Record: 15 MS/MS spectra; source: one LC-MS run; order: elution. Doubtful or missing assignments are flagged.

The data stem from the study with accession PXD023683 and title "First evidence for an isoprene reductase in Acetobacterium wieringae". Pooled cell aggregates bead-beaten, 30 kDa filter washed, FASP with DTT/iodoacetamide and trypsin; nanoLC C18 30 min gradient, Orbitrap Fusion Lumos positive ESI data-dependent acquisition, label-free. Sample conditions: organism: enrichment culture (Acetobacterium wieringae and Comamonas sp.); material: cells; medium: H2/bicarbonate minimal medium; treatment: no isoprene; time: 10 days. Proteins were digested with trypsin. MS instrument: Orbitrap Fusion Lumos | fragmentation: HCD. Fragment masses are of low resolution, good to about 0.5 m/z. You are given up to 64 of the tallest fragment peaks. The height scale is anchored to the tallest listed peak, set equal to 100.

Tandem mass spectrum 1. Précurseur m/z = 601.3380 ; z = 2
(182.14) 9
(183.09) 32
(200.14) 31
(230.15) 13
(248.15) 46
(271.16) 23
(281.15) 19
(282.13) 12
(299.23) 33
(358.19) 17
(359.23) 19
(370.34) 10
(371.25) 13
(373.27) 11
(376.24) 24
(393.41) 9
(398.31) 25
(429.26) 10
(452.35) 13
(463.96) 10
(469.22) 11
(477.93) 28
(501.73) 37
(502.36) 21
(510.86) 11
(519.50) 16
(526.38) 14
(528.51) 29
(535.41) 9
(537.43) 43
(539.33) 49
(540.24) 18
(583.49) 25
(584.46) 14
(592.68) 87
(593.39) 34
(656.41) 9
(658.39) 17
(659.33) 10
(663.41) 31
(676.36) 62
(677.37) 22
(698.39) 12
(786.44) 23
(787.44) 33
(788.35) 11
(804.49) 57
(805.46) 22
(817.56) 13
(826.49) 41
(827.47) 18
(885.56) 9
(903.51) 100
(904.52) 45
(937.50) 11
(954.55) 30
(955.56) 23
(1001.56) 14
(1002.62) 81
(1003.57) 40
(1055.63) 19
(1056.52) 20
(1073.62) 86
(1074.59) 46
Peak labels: 248.15 -> y2, 376.24 -> y3, 539.33 -> y4, 676.36 -> y5, 804.49 -> y6, 903.51 -> y7, 452.35 -> y7^2+, 1002.62 -> y8, 501.73 -> y8^2+, 1073.62 -> y9, 537.43 -> y9^2+, 200.14 -> b2, 299.23 -> b3, 398.31 -> b4, 526.38 -> b5, 663.41 -> b6, 826.49 -> b7, 954.55 -> b8, 477.93 -> b8^2+, 1055.63 -> b9, 230.15 -> y2-H2O, 358.19 -> y3-H2O, 359.23 -> y3-NH3, 658.39 -> y5-H2O, 786.44 -> y6-H2O, 182.14 -> b2-H2O, 183.09 -> b2-NH3, 281.15 -> b3-H2O, 937.50 -> b8-NH3, 271.16 -> a3, 370.34 -> a4, 528.51 -> b9^2+ or y9-H2O^2+, 592.68 -> prec-H2O^2+, 540.24 -> y4 isotope, 677.37 -> y5 isotope, 805.46 -> y6 isotope, 827.47 -> b7 isotope, 904.52 -> y7 isotope, 955.56 -> b8 isotope, 1003.57 -> y8 isotope, 1074.59 -> y9 isotope
Match: KAVVQHYQTK, confident

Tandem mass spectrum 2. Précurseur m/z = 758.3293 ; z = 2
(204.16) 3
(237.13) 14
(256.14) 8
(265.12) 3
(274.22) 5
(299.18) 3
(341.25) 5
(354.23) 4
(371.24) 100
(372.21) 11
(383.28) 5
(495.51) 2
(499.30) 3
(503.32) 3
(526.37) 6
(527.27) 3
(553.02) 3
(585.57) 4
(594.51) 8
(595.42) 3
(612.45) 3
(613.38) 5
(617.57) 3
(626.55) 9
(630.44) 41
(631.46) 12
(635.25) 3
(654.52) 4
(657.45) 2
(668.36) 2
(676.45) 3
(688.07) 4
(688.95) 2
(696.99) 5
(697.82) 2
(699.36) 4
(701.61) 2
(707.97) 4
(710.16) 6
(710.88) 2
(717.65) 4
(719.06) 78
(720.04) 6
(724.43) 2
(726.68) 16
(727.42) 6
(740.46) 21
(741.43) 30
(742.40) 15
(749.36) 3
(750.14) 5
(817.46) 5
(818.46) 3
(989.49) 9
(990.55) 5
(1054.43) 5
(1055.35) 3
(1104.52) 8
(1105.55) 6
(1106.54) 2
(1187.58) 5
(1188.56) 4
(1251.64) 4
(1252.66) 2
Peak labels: 204.16 -> y2, 341.25 -> y3, 526.37 -> y5, 654.52 -> y6, 817.46 -> y7, 989.49 -> y9, 1104.52 -> y10, 1251.64 -> y11, 626.55 -> y11^2+, 707.97 -> y12^2+, 265.12 -> b2, 699.36 -> b6, 237.13 -> a2, 499.30 -> a4, 749.36 -> prec-H2O^2+, 818.46 -> y7 isotope, 1105.55 -> y10 isotope, 1252.66 -> y11 isotope
Match: TYM(+15.99)DGDYKGQHGK, fairly confident

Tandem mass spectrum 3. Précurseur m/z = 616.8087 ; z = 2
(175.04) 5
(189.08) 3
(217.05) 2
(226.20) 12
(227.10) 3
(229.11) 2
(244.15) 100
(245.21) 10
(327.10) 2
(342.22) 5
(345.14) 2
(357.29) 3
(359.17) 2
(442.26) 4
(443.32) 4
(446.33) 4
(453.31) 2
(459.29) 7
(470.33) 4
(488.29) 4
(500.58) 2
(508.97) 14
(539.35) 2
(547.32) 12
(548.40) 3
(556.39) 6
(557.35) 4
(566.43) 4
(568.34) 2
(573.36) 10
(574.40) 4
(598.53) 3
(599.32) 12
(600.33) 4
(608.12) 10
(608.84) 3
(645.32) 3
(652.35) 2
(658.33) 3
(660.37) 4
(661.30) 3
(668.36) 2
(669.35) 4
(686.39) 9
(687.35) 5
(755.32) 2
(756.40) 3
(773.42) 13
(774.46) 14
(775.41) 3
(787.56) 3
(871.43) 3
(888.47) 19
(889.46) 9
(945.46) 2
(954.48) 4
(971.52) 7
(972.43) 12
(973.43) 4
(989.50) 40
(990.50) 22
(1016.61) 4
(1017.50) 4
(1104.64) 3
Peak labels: 244.15 -> y2, 359.17 -> y3, 446.33 -> y4, 547.32 -> y5, 660.37 -> y6, 774.46 -> y7, 888.47 -> y8, 1016.61 -> y9, 508.97 -> y9^2+, 566.43 -> y10^2+, 217.05 -> b2, 345.14 -> b3, 459.29 -> b4, 573.36 -> b5, 686.39 -> b6, 787.56 -> b7, 989.50 -> b9, 226.20 -> y2-H2O, 342.22 -> y3-NH3, 756.40 -> y7-H2O, 871.43 -> y8-NH3, 442.26 -> b4-NH3, 668.36 -> b6-H2O, 669.35 -> b6-NH3, 971.52 -> b9-H2O, 972.43 -> b9-NH3, 189.08 -> a2, 608.12 -> prec-H2O^2+, 548.40 -> y5 isotope, 574.40 -> b5 isotope, 687.35 -> b6 isotope, 775.41 -> y7 isotope, 889.46 -> y8 isotope, 973.43 -> b9-NH3 isotope, 990.50 -> b9 isotope
Match: TDKNNITSDPK, confident

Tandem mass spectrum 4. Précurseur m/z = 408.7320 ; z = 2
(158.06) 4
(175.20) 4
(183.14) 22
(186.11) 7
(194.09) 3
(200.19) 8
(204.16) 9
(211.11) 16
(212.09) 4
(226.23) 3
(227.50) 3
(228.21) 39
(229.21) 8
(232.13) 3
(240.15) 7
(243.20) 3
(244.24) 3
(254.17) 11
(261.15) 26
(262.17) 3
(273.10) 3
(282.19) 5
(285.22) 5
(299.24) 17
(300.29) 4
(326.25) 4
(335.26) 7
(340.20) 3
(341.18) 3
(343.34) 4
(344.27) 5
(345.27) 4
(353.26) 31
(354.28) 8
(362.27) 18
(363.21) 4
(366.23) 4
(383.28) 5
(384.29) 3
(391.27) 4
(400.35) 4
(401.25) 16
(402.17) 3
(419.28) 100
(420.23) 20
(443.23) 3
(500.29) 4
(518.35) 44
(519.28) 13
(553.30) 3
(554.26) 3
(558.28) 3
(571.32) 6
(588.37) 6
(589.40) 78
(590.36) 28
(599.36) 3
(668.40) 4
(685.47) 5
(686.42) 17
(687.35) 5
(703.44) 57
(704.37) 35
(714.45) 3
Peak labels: 204.16 -> y2, 261.15 -> y3, 362.27 -> y4, 419.28 -> y5, 518.35 -> y6, 589.40 -> y7, 703.44 -> y8, 228.21 -> b2, 299.24 -> b3, 243.20 -> y3-H2O, 344.27 -> y4-H2O, 401.25 -> y5-H2O, 685.47 -> y8-H2O, 686.42 -> y8-NH3, 211.11 -> b2-NH3, 282.19 -> b3-NH3, 200.19 -> a2, 363.21 -> y4 isotope, 420.23 -> y5 isotope, 519.28 -> y6 isotope, 590.36 -> y7 isotope, 687.35 -> y8-NH3 isotope
Match: LNAVGTGGK, confident

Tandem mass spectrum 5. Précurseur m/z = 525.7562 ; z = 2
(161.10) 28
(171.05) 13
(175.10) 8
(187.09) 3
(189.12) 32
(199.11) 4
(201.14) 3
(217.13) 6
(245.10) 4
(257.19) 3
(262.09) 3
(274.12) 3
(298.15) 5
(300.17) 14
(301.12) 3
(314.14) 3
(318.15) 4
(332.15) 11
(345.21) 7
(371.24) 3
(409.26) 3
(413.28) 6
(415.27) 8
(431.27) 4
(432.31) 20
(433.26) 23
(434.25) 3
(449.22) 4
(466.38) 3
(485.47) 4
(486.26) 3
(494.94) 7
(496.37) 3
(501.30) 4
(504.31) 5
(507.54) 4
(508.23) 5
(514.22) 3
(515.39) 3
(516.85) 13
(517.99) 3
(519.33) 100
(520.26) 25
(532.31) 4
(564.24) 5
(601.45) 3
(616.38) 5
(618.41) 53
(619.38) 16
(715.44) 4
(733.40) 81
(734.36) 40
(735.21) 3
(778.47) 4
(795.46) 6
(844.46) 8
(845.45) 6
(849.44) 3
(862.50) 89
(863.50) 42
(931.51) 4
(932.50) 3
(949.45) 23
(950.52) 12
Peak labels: 175.10 -> y1, 345.21 -> y3, 432.31 -> y4, 519.33 -> y5, 618.41 -> y6, 733.40 -> y7, 862.50 -> y8, 949.45 -> y9, 189.12 -> b2, 318.15 -> b3, 433.26 -> b4, 532.31 -> b5, 257.19 -> y2-NH3, 501.30 -> y5-H2O, 715.44 -> y7-H2O, 844.46 -> y8-H2O, 931.51 -> y9-H2O, 171.05 -> b2-H2O, 300.17 -> b3-H2O, 514.22 -> b5-H2O, 161.10 -> a2, 504.31 -> a5, 516.85 -> prec-H2O^2+, 434.25 -> b4 isotope, 520.26 -> y5 isotope, 734.36 -> y7 isotope, 863.50 -> y8 isotope, 950.52 -> y9 isotope
Match: TSEDVSSAVR, confident

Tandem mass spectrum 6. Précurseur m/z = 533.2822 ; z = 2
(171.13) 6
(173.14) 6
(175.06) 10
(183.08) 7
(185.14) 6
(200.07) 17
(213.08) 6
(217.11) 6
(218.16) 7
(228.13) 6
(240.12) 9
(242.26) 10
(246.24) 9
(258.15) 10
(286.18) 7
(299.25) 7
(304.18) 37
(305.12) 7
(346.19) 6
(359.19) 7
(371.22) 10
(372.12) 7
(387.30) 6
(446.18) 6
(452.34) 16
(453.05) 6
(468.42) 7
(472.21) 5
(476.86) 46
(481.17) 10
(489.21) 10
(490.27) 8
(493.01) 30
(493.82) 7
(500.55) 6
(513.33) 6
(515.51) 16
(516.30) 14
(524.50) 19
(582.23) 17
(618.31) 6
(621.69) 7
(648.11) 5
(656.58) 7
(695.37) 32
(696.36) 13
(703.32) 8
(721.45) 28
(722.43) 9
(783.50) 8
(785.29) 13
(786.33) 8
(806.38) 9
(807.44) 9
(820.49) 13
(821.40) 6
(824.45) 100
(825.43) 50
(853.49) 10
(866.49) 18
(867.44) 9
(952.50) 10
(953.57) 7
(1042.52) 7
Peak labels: 175.06 -> y1, 304.18 -> y2, 582.23 -> y4, 695.37 -> y5, 824.45 -> y6, 952.50 -> y7, 476.86 -> y7^2+, 242.26 -> b2, 371.22 -> b3, 286.18 -> y2-H2O, 806.38 -> y6-H2O, 524.50 -> prec-H2O^2+, 696.36 -> y5 isotope, 825.43 -> y6 isotope, 953.57 -> y7 isotope
Match: IKELYDER, confident

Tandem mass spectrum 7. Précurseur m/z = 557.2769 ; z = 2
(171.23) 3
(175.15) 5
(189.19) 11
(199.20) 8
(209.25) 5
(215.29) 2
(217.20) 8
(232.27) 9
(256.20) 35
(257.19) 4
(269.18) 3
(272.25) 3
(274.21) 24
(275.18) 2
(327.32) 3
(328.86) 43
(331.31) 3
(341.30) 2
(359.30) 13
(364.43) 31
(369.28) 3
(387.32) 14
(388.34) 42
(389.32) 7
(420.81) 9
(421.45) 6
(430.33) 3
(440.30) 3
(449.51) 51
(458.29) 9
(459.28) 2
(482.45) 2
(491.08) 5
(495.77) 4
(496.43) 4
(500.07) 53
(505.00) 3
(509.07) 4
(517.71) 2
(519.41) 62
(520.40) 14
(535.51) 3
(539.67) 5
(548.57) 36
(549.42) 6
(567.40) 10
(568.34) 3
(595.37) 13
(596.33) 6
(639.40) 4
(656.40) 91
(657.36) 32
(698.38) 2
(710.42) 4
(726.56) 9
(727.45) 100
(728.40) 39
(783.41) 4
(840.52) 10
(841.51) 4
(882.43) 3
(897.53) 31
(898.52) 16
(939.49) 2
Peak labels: 175.15 -> y1, 232.27 -> y2, 331.31 -> y3, 388.34 -> y4, 519.41 -> y5, 656.40 -> y6, 328.86 -> y6^2+, 727.45 -> y7, 364.43 -> y7^2+, 840.52 -> y8, 420.81 -> y8^2+, 897.53 -> y9, 449.51 -> y9^2+, 500.07 -> y10^2+, 217.20 -> b2, 274.21 -> b3, 387.32 -> b4, 458.29 -> b5, 595.37 -> b6, 726.56 -> b7, 783.41 -> b8, 882.43 -> b9, 939.49 -> b10, 215.29 -> y2-NH3, 639.40 -> y6-NH3, 710.42 -> y7-NH3, 199.20 -> b2-H2O, 256.20 -> b3-H2O, 369.28 -> b4-H2O, 440.30 -> b5-H2O, 189.19 -> a2, 359.30 -> a4, 430.33 -> a5, 567.40 -> a6, 698.38 -> a7, 548.57 -> prec-H2O^2+, 389.32 -> y4 isotope, 459.28 -> b5 isotope, 520.40 -> y5 isotope, 596.33 -> b6 isotope, 657.36 -> y6 isotope, 728.40 -> y7 isotope, 841.51 -> y8 isotope, 898.52 -> y9 isotope
Match: DTGLAHMGVGR, confident

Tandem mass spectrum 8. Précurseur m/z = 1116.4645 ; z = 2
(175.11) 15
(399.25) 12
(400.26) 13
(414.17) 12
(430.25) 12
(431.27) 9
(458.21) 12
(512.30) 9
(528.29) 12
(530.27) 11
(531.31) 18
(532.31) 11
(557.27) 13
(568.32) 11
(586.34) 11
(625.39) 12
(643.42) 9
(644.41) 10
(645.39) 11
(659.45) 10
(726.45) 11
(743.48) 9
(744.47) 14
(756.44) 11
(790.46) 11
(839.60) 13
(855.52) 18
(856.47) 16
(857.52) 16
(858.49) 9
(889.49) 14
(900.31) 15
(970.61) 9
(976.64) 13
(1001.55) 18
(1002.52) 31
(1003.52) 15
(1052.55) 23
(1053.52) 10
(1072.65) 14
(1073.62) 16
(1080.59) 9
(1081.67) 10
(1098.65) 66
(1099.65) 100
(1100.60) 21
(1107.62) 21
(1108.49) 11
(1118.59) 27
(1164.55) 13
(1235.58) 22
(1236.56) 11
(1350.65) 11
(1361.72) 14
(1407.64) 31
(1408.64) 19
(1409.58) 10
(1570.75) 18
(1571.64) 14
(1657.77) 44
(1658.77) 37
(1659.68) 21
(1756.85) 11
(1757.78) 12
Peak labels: 175.11 -> y1, 399.25 -> y3, 530.27 -> y4, 659.45 -> y5, 790.46 -> y6, 889.49 -> y7, 976.64 -> y8, 1164.55 -> y10, 1235.58 -> y11, 1350.65 -> y12, 1407.64 -> y13, 1570.75 -> y14, 1657.77 -> y15, 1756.85 -> y16, 1052.55 -> y19^2+, 512.30 -> y4-H2O, 458.21 -> b5-H2O, 557.27 -> b6-H2O, 644.41 -> b7-H2O, 1236.56 -> y11 isotope, 1408.64 -> y13 isotope, 1571.64 -> y14 isotope, 1658.77 -> y15 isotope, 1757.78 -> y16 isotope
Match: AGSEMVSYGDAGMSVMEMSHR, confident

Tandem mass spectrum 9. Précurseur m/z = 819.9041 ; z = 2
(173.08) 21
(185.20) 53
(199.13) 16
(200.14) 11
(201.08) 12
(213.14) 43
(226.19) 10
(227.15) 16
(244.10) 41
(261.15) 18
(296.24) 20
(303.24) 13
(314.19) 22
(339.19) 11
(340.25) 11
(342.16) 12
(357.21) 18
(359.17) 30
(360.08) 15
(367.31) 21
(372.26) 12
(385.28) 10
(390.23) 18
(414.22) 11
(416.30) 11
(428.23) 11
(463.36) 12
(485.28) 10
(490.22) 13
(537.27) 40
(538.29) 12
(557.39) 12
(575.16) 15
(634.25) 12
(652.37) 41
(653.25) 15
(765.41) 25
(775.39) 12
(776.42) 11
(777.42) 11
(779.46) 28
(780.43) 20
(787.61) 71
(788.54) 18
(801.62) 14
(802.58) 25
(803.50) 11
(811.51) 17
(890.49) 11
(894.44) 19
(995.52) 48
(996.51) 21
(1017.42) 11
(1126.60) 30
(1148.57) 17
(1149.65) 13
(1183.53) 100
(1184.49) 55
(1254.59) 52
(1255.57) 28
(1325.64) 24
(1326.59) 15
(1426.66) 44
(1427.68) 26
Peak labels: 261.15 -> y2, 390.23 -> y3, 537.27 -> y4, 652.37 -> y5, 765.41 -> y6, 894.44 -> y7, 995.52 -> y8, 1126.60 -> y9, 1183.53 -> y10, 1254.59 -> y11, 1325.64 -> y12, 1426.66 -> y13, 213.14 -> b2, 314.19 -> b3, 385.28 -> b4, 244.10 -> y2-NH3, 372.26 -> y3-H2O, 296.24 -> b3-H2O, 367.31 -> b4-H2O, 185.20 -> a2, 357.21 -> a4, 428.23 -> a5, 485.28 -> a6, 538.29 -> y4 isotope, 653.25 -> y5 isotope, 996.51 -> y8 isotope, 1184.49 -> y10 isotope, 1255.57 -> y11 isotope, 1326.59 -> y12 isotope, 1427.68 -> y13 isotope
Match: LVTAAGMTEIDFENK, confident

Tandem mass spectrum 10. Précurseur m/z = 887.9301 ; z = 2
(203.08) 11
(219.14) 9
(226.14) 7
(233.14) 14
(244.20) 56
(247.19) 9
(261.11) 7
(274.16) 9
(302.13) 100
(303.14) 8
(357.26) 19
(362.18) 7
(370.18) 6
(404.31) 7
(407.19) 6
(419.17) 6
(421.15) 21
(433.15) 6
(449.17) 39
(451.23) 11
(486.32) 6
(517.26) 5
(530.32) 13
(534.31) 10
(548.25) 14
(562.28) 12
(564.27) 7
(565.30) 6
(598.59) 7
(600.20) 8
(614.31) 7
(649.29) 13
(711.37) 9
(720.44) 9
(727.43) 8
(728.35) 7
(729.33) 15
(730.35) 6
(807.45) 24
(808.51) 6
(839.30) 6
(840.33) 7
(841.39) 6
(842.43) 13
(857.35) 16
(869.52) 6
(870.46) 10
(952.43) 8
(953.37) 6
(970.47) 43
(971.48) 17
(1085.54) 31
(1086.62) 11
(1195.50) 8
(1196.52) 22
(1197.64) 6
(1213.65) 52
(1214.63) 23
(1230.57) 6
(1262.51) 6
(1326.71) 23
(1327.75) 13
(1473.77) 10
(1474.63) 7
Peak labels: 244.20 -> y2, 357.26 -> y3, 486.32 -> y4, 649.29 -> y5, 720.44 -> y6, 807.45 -> y7, 404.31 -> y7^2+, 970.47 -> y8, 1085.54 -> y9, 1213.65 -> y10, 1326.71 -> y11, 1473.77 -> y12, 203.08 -> b2, 302.13 -> b3, 449.17 -> b4, 562.28 -> b5, 226.14 -> y2-H2O, 952.43 -> y8-H2O, 1195.50 -> y10-H2O, 1196.52 -> y10-NH3, 274.16 -> a3, 421.15 -> a4, 534.31 -> a5, 808.51 -> y7 isotope, 971.48 -> y8 isotope, 1086.62 -> y9 isotope, 1197.64 -> y10-NH3 isotope, 1214.63 -> y10 isotope, 1327.75 -> y11 isotope, 1474.63 -> y12 isotope
Match: SDVFIQDYSAYEIPK, confident

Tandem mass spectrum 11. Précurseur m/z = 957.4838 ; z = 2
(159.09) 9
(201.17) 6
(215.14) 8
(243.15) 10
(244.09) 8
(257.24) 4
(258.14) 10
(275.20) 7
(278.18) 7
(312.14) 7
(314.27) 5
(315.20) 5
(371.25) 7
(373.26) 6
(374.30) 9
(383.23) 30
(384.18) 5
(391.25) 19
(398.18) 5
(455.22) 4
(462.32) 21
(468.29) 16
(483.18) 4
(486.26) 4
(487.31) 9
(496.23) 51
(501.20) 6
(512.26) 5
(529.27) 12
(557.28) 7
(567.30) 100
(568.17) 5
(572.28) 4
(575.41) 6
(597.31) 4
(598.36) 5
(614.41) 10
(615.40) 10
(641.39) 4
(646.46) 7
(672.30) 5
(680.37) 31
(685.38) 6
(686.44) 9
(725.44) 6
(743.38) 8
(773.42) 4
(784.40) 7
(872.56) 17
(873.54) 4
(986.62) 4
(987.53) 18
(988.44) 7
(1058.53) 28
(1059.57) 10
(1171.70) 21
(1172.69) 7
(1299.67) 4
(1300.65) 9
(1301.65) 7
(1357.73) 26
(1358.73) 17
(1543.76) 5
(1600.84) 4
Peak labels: 275.20 -> y2, 374.30 -> y3, 487.31 -> y4, 615.40 -> y5, 686.44 -> y6, 872.56 -> y8, 987.53 -> y9, 1058.53 -> y10, 1171.70 -> y11, 1300.65 -> y12, 1357.73 -> y13, 1543.76 -> y14, 1600.84 -> y15, 243.15 -> b2, 314.27 -> b3, 371.25 -> b4, 557.28 -> b5, 614.41 -> b6, 743.38 -> b7, 1299.67 -> b13, 257.24 -> y2-H2O, 258.14 -> y2-NH3, 598.36 -> y5-NH3, 725.44 -> b7-H2O, 215.14 -> a2, 529.27 -> a5, 159.09 -> imm W, 873.54 -> y8 isotope, 988.44 -> y9 isotope, 1059.57 -> y10 isotope, 1172.69 -> y11 isotope, 1301.65 -> y12 isotope, 1358.73 -> y13 isotope
Match: LEAGWGELADGEAQLVQK, confident

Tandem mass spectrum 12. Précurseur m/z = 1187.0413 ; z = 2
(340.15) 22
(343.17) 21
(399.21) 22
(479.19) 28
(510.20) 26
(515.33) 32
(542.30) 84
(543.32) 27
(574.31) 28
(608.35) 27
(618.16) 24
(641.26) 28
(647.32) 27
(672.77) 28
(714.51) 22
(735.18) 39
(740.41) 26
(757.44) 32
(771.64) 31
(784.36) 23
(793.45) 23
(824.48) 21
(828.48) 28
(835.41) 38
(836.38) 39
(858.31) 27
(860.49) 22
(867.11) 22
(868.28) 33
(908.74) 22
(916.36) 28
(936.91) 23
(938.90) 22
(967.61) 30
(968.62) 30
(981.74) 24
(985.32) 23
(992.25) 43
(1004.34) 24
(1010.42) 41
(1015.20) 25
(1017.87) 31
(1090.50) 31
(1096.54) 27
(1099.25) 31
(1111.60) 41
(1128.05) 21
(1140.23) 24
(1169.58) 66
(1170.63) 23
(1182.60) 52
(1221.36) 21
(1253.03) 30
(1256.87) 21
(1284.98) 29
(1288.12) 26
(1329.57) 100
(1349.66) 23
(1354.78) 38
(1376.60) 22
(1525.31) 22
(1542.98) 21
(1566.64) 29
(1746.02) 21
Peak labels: 542.30 -> y6, 641.26 -> y7, 740.41 -> y8, 1111.60 -> y11, 1182.60 -> y12, 1354.78 -> y14, 1746.02 -> y17, 757.44 -> b6, 1090.50 -> b9, 340.15 -> a3, 543.32 -> y6 isotope
Match: YGM(+15.99)MEEDFATAELEVVPAGAAR, tentative / YGMM(+15.99)EEDFATAELEVVPAGAAR, tentative
Localization is not certain.

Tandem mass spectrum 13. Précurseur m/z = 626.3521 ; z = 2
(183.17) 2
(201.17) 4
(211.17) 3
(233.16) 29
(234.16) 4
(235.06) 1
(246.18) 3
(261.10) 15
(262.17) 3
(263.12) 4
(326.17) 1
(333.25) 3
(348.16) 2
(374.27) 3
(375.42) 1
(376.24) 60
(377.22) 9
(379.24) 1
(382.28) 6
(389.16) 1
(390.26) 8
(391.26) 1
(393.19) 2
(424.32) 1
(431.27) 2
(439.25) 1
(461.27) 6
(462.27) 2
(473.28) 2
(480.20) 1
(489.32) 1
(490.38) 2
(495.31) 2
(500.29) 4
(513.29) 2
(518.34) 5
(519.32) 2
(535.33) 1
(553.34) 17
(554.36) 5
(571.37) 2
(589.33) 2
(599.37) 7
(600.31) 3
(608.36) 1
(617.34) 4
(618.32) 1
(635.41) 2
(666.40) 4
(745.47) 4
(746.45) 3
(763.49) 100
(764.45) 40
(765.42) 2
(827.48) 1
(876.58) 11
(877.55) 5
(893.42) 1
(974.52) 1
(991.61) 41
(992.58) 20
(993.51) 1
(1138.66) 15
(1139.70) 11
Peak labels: 246.18 -> y2, 333.25 -> y3, 390.26 -> y4, 553.34 -> y5, 666.40 -> y6, 763.49 -> y7, 382.28 -> y7^2+, 876.58 -> y8, 991.61 -> y9, 1138.66 -> y10, 261.10 -> b2, 376.24 -> b3, 745.47 -> y7-H2O, 233.16 -> a2, 461.27 -> a4, 617.34 -> prec-H2O^2+, 377.22 -> b3 isotope, 391.26 -> y4 isotope, 554.36 -> y5 isotope, 764.45 -> y7 isotope, 877.55 -> y8 isotope, 992.58 -> y9 isotope, 1139.70 -> y10 isotope
Match: IFDIPIYGSVK, confident

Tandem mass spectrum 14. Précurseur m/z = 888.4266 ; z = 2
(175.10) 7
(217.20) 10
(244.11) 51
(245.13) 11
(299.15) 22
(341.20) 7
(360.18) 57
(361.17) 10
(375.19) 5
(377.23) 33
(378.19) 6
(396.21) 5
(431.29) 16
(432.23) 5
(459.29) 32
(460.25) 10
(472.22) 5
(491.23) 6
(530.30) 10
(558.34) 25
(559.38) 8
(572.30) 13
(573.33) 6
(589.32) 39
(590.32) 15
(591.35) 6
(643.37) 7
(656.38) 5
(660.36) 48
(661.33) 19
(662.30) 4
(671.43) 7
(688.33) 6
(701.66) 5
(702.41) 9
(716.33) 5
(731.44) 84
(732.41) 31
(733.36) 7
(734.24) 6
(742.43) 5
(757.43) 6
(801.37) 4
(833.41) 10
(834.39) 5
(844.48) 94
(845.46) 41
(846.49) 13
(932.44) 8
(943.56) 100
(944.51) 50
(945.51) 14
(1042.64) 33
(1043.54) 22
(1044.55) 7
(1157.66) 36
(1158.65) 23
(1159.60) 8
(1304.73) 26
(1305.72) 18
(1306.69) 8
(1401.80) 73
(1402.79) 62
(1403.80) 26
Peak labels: 175.10 -> y1, 377.23 -> y3, 589.32 -> y5, 660.36 -> y6, 731.44 -> y7, 844.48 -> y8, 943.56 -> y9, 1042.64 -> y10, 1157.66 -> y11, 1304.73 -> y12, 1401.80 -> y13, 701.66 -> y13^2+, 244.11 -> b3, 375.19 -> b4, 472.22 -> b5, 833.41 -> b8, 932.44 -> b9, 360.18 -> y3-NH3, 572.30 -> y5-NH3, 643.37 -> y6-NH3, 716.33 -> b7-H2O, 361.17 -> y3-NH3 isotope, 378.19 -> y3 isotope, 573.33 -> y5-NH3 isotope, 590.32 -> y5 isotope, 661.33 -> y6 isotope, 732.41 -> y7 isotope, 834.39 -> b8 isotope, 845.46 -> y8 isotope, 944.51 -> y9 isotope, 1043.54 -> y10 isotope, 1158.65 -> y11 isotope, 1305.72 -> y12 isotope, 1402.79 -> y13 isotope
Match: AGDMPFDVVIAAPDAMR, confident

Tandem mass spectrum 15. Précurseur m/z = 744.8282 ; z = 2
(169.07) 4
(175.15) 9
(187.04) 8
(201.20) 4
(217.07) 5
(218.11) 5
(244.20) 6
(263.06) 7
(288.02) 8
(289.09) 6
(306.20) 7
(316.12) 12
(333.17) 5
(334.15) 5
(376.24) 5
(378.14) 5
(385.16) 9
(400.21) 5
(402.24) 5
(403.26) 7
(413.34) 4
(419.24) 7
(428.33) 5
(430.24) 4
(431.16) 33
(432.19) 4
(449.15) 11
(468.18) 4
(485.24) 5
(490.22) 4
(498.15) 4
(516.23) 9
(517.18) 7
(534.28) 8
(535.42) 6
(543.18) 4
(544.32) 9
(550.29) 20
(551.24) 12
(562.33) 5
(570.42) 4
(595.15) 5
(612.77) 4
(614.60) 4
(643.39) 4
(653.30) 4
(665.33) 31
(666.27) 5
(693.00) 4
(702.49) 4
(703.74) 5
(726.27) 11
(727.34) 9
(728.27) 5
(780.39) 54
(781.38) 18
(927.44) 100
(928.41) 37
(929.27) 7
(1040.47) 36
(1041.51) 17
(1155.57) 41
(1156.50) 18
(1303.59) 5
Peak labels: 175.15 -> y1, 419.24 -> y3, 550.29 -> y4, 665.33 -> y5, 780.39 -> y6, 927.44 -> y7, 1040.47 -> y8, 1155.57 -> y9, 187.04 -> b2, 334.15 -> b3, 449.15 -> b4, 562.33 -> b5, 402.24 -> y3-NH3, 169.07 -> b2-H2O, 316.12 -> b3-H2O, 431.16 -> b4-H2O, 544.32 -> b5-H2O, 534.28 -> a5, 666.27 -> y5 isotope, 781.38 -> y6 isotope, 928.41 -> y7 isotope, 1041.51 -> y8 isotope, 1156.50 -> y9 isotope
Match: EGFDLFDDMIMR, confident